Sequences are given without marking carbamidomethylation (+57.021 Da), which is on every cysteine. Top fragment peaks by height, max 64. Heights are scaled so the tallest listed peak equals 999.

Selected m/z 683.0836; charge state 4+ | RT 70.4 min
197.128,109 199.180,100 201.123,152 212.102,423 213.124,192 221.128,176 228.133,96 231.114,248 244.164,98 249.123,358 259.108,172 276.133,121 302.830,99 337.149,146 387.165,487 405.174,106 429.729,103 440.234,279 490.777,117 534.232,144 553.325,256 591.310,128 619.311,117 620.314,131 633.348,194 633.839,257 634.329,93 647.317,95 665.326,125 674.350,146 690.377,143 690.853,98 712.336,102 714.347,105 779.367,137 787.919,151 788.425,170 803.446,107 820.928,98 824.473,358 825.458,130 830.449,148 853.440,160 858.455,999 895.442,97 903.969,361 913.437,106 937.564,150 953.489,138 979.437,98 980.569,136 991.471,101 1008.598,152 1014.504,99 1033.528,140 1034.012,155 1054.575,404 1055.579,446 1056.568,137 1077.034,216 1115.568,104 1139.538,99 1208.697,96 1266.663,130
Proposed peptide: [Acetyl]-AVSGGYSCVTMGGDHSLAIGTIIGHAR (prob. 65%)
Assigned peaks:
- 903.969: y18^2
- 824.473: y8
- 440.234: y4
- 553.325: y5
- 1077.034: y21^2
- 213.124: b2
- 788.425: y16^2 M+1
- 853.440: y17^2
- 1008.598: y10
- 787.919: y16^2
- 937.564: y9
- 1033.528: y20^2
- 953.489: y19^2
- 895.442: y18-NH3^2
- 1208.697: y12

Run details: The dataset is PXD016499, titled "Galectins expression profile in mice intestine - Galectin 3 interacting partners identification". This one is from Mus musculus. Peptides were generated by digestion with trypsin. MS2 fragmentation method: HCD.